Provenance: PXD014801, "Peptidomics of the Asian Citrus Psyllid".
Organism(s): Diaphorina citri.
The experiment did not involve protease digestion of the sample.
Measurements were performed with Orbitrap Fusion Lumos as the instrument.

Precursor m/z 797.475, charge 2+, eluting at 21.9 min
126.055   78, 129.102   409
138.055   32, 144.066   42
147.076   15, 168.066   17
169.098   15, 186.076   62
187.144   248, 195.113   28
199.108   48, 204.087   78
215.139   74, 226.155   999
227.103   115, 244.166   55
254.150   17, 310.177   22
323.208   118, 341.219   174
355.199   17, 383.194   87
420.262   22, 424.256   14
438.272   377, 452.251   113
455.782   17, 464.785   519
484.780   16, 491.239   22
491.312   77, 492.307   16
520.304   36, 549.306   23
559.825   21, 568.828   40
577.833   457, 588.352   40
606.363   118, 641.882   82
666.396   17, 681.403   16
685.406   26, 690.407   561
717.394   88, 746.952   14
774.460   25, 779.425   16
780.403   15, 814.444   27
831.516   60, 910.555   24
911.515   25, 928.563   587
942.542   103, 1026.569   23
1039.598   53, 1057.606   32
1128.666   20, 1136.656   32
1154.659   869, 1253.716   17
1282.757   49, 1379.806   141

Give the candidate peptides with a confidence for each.
TIPKPEPPKPAPPPK - 0.99

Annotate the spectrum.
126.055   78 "unassigned", 129.102   409 "y1-H2O+"
138.055   32 "unassigned", 144.066   42 "unassigned"
147.076   15 "unassigned", 168.066   17 "unassigned"
169.098   15 "int PA", 186.076   62 "unassigned"
187.144   248 "a2+", 195.113   28 "int PP"
199.108   48 "int PE-CO", 204.087   78 "unassigned"
215.139   74 "b2+", 226.155   999 "y2-H2O+"
227.103   115 "int PE", 244.166   55 "y2+"
254.150   17 "unassigned", 310.177   22 "unassigned"
323.208   118 "y3-H2O+", 341.219   174 "y3+"
355.199   17 "int KPE", 383.194   87 "unassigned"
420.262   22 "y4-H2O+", 424.256   14 "unassigned"
438.272   377 "y4+", 452.251   113 "int PKPE"
455.782   17 "unassigned", 464.785   519 "y9++"
484.780   16 "unassigned", 491.239   22 "unassigned"
491.312   77 "unassigned", 492.307   16 "unassigned"
520.304   36 "unassigned", 549.306   23 "int PKPEP"
559.825   21 "unassigned", 568.828   40 "y11-H2O++"
577.833   457 "y11++", 588.352   40 "int PPKPAP"
606.363   118 "y6+", 641.882   82 "y12++"
666.396   17 "unassigned", 681.403   16 "y13-H2O++"
685.406   26 "unassigned", 690.407   561 "y13++"
717.394   88 "unassigned", 746.952   14 "y14++"
774.460   25 "unassigned", 779.425   16 "unassigned"
780.403   15 "unassigned", 814.444   27 "unassigned"
831.516   60 "y8+", 910.555   24 "unassigned"
911.515   25 "unassigned", 928.563   587 "y9+"
942.542   103 "unassigned", 1026.569   23 "unassigned"
1039.598   53 "y10-H2O+", 1057.606   32 "y10+"
1128.666   20 "unassigned", 1136.656   32 "y11-H2O+"
1154.659   869 "y11+", 1253.716   17 "b12+"
1282.757   49 "y12+", 1379.806   141 "y13+"

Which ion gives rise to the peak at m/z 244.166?
That's y2+ at m/z 244.166, in other words the last 2 residues (PK), charge 1+.

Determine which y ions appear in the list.
y2, y3, y4, y6, y8, y9, y10, y11, y12, y13 and y14.

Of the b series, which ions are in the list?
b2 and b12.

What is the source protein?
ER degradation-enhancing alpha-mannosidase-like protein 1 (LOC103510601, A0A3Q0IWM0), residues 403 to 417; number of other genes with the same peptide: 2.